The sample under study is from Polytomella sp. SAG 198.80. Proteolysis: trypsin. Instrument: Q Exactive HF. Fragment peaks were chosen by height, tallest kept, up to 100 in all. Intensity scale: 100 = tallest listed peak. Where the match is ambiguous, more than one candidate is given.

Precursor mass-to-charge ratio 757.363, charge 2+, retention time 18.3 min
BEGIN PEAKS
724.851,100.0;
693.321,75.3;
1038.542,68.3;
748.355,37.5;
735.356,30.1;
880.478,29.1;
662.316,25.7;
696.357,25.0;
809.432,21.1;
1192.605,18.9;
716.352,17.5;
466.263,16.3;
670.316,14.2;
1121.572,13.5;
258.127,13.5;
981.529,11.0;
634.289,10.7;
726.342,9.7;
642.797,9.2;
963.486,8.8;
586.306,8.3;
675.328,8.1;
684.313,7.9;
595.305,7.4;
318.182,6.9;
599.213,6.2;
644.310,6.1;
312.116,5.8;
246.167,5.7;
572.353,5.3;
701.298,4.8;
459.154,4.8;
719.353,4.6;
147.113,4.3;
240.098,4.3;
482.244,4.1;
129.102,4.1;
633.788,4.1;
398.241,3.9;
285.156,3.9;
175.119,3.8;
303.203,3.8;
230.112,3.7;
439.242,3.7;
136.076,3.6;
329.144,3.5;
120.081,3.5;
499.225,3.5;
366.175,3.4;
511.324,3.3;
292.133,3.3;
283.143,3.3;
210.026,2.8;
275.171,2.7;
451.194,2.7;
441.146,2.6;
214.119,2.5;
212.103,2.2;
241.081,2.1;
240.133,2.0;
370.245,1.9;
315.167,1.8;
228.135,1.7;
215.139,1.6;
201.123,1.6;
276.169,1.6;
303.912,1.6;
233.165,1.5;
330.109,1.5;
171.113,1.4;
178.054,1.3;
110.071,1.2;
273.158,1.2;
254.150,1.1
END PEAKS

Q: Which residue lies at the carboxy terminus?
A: Lysine (K)

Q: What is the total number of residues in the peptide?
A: It has 14 residues.

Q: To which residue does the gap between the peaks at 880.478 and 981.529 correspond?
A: The gap is 101.051, which matches threonine (T), residue mass 101.048.

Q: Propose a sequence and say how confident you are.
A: QEAM[Oxidation]GTALTEYGVK
Confidence: high, 99%
Other possibilities: nothing close

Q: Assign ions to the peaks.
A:
y1	147.113
y3	303.203
y4	466.263
y5	595.305
y6	696.357
y7	809.432
y8	880.478
y9	981.529
y10	1038.542
y13++	693.321
b3	329.144
y1-H2O	129.102
y11-CH4SO	1121.572
b2-H2O	240.098
b2-NH3	241.081
b3-NH3	312.116
b4-NH3	459.154
a2	230.112
precursor-H2O++	748.355
internal LT	215.139
immonium Y	136.076

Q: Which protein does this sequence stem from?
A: glycine--tRNA ligase (PPAR00522_LOCUS5943, A0A7S0YAM2, Polytomella parva), residues 209 to 222.

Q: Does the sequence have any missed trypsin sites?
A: None were missed.

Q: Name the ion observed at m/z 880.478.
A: The peak at m/z 880.478 is assigned to y8, which represents the last 8 residues (ALTEYGVK), charge 1+.

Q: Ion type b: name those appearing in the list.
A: b3.